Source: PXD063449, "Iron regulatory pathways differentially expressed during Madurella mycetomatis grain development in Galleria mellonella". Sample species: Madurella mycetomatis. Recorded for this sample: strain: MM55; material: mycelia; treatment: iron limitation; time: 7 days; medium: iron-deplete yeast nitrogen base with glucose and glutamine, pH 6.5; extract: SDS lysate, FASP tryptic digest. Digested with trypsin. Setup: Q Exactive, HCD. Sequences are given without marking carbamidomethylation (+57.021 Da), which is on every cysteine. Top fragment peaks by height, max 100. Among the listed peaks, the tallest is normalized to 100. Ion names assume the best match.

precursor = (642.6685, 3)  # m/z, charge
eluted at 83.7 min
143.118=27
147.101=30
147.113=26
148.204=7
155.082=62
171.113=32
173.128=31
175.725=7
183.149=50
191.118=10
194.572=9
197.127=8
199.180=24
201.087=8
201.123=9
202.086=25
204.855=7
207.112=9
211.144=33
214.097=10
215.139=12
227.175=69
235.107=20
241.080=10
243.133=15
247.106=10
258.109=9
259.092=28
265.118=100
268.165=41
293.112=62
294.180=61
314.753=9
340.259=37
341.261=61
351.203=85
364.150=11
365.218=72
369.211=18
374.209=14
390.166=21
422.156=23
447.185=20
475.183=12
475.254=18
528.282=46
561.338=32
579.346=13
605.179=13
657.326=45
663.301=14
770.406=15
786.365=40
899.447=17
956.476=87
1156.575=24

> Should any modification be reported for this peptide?
None to report.

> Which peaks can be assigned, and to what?
y1 147.11; a2 265.12; internal-LPG 268.17; b2 293.11; y2 294.18; internal-EYA 364.15; y3 365.22; internal-PGLT 369.21; b3 390.17; internal-EEY 422.16; y4 528.28; internal-PLPGLT 579.35; b6 657.33; b7 770.41; y6 786.37; y7 899.45; y8 956.48; y10 1156.58

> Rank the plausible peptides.
YEPLPGLTVGLEEYAFK [99%]